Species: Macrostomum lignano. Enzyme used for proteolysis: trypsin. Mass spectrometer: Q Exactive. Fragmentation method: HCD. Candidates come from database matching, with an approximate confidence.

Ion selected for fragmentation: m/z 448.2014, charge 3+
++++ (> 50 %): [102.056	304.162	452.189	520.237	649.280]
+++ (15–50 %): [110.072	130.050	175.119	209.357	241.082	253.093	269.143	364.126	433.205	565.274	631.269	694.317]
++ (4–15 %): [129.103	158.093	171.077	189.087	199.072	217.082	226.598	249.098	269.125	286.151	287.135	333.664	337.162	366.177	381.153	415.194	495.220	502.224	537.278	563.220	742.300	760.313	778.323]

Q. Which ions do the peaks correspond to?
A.
175.119 y1 +R
304.162 y2 +E
433.205 y3 +E
520.237 y4 +S
649.280 y5 +E
778.323 y6 +E
337.162 b3 +AQH
452.189 b4 +D
226.598 b4++
565.274 b5 +L
694.317 b6 +E
158.093 y1-NH3
286.151 y2-H2O
287.135 y2-NH3
415.194 y3-H2O
502.224 y4-H2O
631.269 y5-H2O
760.313 y6-H2O
381.153 y6-NH3++
537.278 a5
189.087 internal ES-CO
199.072 internal ES-H2O
217.082 internal ES
253.093 internal HD
366.177 internal HDL
495.220 internal HDLE
102.056 imm(E)
110.072 imm(H)

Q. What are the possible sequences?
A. AQHDLEESEER
Estimated probability: 99%

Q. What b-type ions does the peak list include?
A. b3, b4, b5 and b6.

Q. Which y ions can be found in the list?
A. y1, y2, y3, y4, y5 and y6.

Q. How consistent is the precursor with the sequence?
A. Expected m/z 448.2005; deviation +2.0 ppm.

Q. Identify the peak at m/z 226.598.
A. It is b4++ at m/z 226.598: the first 4 residues (AQHD), charge 2+.